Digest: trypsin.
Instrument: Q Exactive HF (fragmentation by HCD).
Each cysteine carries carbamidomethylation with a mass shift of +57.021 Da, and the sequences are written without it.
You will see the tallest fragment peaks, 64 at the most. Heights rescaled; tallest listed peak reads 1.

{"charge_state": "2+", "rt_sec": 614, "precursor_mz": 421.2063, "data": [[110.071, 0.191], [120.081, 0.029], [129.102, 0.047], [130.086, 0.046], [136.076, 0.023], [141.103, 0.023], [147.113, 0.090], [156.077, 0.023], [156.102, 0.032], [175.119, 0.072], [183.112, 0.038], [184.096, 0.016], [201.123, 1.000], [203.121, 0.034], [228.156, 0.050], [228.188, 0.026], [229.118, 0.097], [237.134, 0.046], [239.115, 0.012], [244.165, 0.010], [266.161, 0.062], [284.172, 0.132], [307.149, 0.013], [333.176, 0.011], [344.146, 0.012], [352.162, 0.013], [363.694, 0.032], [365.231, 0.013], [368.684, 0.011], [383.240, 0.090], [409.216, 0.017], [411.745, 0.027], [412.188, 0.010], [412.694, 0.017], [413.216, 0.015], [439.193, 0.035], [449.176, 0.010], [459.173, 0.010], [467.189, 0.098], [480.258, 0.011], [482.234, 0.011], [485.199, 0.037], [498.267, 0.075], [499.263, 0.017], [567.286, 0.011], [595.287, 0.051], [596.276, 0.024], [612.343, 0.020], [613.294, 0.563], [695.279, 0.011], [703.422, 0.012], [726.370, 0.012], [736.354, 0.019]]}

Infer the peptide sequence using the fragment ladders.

The uncharged mass of the precursor at m/z 421.2063 (2+) is 840.398 Da.

From a start of water plus a proton (19.018), the y ions read from the C-terminal end:
y1 147.113: +128.095 = K
y2 284.172: +137.059 = H
y3 383.240: +99.068 = V
y4 498.267: +115.027 = D
y5 613.294: +115.027 = D
The whole peptide (MH+) lies 228.11 above the last y ion, matching possibly D + L/I, or E + V, or M + P

With a proton (1.007) as the starting point, the b ladder from the N-terminus reads:
b2 229.118: +228.111 = possibly D + L/I, or E + V, or M + P
b3 344.146: +115.028 = D
b4 459.173: +115.027 = D
Beyond the last b ion, up to the whole peptide (MH+, less water): 364.22 = a stretch of undetermined residues

The steps fix (228.111 Da)DDVHK, where a mass stands for residues that they leave open.

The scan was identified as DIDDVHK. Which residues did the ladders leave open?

The gap of 228.111 is DI, calculated 228.111.
Calculated mass 840.398 Da; observed 840.398 Da.

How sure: 99%
Fragment assignments: [(110.071, "Imm-H"), (129.102, "y1-H2O"), (130.086, "y1-NH3"), (147.113, "y1"), (201.123, "a2"), (229.118, "b2"), (237.134, "internal-VH"), (266.161, "y2-H2O"), (284.172, "y2"), (307.149, "y5++"), (344.146, "b3"), (352.162, "internal-DVH"), (363.694, "y6++"), (365.231, "y3-H2O"), (383.240, "y3"), (412.694, "parent-NH3++"), (459.173, "b4"), (467.189, "internal-DDVH"), (480.258, "y4-H2O"), (498.267, "y4"), (595.287, "y5-H2O"), (613.294, "y5")]